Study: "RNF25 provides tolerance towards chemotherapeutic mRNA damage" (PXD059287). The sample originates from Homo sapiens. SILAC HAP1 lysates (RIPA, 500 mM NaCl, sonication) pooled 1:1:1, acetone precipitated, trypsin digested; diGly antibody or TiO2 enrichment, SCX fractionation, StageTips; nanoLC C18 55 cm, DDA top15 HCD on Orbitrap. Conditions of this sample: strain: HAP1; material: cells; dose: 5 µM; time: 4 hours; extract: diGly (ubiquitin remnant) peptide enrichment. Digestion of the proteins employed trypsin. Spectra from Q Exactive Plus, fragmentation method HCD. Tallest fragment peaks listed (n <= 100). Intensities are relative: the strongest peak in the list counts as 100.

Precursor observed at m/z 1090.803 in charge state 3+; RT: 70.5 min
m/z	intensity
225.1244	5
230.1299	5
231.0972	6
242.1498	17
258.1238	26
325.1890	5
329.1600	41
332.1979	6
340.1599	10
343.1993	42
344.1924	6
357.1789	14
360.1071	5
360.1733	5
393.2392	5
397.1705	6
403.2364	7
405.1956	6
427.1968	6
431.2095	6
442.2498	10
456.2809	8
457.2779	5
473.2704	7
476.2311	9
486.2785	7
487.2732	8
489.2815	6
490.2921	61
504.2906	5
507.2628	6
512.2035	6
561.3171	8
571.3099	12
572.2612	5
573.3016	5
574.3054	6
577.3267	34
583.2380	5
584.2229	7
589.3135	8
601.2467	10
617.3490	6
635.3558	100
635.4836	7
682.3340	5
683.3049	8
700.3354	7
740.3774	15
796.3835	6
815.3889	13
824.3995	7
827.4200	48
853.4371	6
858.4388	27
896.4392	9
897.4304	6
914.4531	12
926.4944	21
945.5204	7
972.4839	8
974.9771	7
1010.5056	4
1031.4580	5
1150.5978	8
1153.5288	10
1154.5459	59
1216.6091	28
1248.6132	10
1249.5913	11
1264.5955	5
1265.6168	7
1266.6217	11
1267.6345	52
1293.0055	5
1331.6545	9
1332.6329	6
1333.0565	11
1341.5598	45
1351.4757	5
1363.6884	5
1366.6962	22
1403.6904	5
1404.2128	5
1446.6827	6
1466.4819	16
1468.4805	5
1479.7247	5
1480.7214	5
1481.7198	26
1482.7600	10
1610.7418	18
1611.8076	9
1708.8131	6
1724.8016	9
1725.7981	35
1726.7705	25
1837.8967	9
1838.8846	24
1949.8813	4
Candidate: AWALFPPSDDYDDTDDDDPFNPQESK[GG]R - strong
Elemental formula: C142H196N36O54 | Monoisotopic mass: 3269.3698 Da | Share of listed intensity explained: 19% | Backbone bonds with an ion: 11 of 26 | Protein: Protein tweety homolog 1 (TTYH1, Q9H313) | Residues: 416-442 | Observed mass: 3269.387 Da
Ion assignments: 230.1299 (a2) | 258.1238 (b2) | 329.1600 (b3) | 442.2498 (b4) | 486.2785 (y3-H2O) | 504.2906 (y3) | 561.3171 (a5) | 571.3099 (b5-H2O) | 589.3135 (b5) | 858.4388 (y6) | 972.4839 (y7) | 1216.6091 (y9) | 1293.0055 (y21^2) | 1331.6545 (y10) | 1341.5598 (y22^2) | 1446.6827 (y11)